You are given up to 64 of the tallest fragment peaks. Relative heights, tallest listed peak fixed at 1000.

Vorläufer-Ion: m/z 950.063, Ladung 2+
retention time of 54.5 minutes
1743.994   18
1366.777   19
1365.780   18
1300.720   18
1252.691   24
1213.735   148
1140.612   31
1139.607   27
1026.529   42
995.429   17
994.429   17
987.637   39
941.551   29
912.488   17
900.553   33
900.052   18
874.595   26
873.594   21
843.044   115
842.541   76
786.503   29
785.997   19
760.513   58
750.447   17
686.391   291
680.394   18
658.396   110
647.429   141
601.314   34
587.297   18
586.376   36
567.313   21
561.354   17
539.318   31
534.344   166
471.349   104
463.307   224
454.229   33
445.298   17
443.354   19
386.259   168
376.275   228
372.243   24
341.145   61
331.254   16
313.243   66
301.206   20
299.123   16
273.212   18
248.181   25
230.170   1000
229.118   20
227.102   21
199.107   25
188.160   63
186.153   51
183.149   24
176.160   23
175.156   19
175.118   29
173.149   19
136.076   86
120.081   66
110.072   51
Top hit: [TMT6plex]-DLK[Succinyl]PENLLLASK[TMT6plex]
Confidence in the match: fairly high, 90%
Also possible: n/a
Modified residues: a TMT 6/10/11-plex tag on the N-terminus, succinylation on K3 and a TMT 6/10/11-plex tag on K12
Elemental formula: C80[13C]8H149N17[15N]2O26
Intensity explained: 65%
Backbone bonds with an ion: 8 of 11
Peaks accounted for: tag ion = 230.170, internal-PEN = 341.145, y1 = 376.275, y2-H2O = 445.298, internal-PENL = 454.229, y2 = 463.307, y3 = 534.344, internal-PENLL = 567.313, y4 = 647.429, a3 = 658.396, internal-PENLLL = 680.394, b3 = 686.391, y5 = 760.513, y6 = 873.594, b5 = 912.488, parent-NH3(2+) = 941.551, y7 = 987.637, b6 = 1026.529, b7 = 1139.607, b7 isotope = 1140.612, y9 = 1213.735, b8 = 1252.691, b9 = 1365.780, b9 isotope = 1366.777

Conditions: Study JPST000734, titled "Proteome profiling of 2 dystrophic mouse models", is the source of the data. The sample was obtained from Mus musculus. Conditions of this sample: strain: C57BL/6 background; material: tibialis anterior muscle; health: mixed: healthy and Duchenne muscular dystrophy models; time: 80 weeks of age; multiplexed genotypes: wild type, mdx, mdx52 (3 mice each); fraction: IEF fraction 26. The sample was digested using trypsin. Mass spectrometer: Q Exactive. Fragmentation method: HCD.